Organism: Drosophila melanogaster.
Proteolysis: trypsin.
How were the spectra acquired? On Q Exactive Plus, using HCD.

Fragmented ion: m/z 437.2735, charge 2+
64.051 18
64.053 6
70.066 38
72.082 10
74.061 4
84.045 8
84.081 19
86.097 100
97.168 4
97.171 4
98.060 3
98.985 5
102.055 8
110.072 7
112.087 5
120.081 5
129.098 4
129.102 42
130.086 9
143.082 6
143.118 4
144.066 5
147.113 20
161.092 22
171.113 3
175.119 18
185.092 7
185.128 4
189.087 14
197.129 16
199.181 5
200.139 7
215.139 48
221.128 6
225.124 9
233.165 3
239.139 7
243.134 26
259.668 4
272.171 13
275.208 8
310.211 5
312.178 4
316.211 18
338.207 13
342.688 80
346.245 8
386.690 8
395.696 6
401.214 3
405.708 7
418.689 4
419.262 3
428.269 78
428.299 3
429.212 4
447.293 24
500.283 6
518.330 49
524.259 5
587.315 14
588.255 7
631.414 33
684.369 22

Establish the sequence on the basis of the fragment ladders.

Precursor neutral mass is 872.532 Da (m/z 437.2735, charge state 2+).

We read the y series from the C-terminus, starting from water plus a proton (19.018):
y1 147.113: +128.095 = K
y2 275.208: +128.095 = K
y3 346.245: +71.037 = A
y4 447.293: +101.048 = T
y5 518.330: +71.037 = A
y6 631.414: +113.084 = L/I
From the final y ion to the full peptide (MH+): 242.13 = a gap (could be E + L/I, or K + N, in either order)

These steps get as far as [242.13]LATAKK, leaving the gaps open. I and L are not distinguished.

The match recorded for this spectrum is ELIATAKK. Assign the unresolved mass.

- EL: calculated 242.127, observed 242.13
Total: 872.533 Da calculated, 872.532 Da from the precursor.

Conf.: near certain, 99%
Assigned peaks: {"74.061": "imm(T)", "84.045": "imm(E-H2O)", "84.081": "imm(K-NH3)", "86.097": "imm(L/I)", "102.055": "a1", "129.102": "y1-H2O", "130.086": "y1-NH3", "147.113": "y1", "185.128": "internal IA", "200.139": "internal AK", "215.139": "a2", "225.124": "b2-H2O", "243.134": "b2", "259.668": "y5 2+", "275.208": "y2", "316.211": "y6 2+", "338.207": "b3-H2O", "346.245": "y3", "428.269": "prec-H2O 2+", "447.293": "y4", "518.330": "y5", "631.414": "y6"}
Likely also present: TSPSVEPR (2+), giving y1 175.119, b2 189.087, y2 272.171, y3 401.214, y4 500.283, y5 587.315, y6 684.369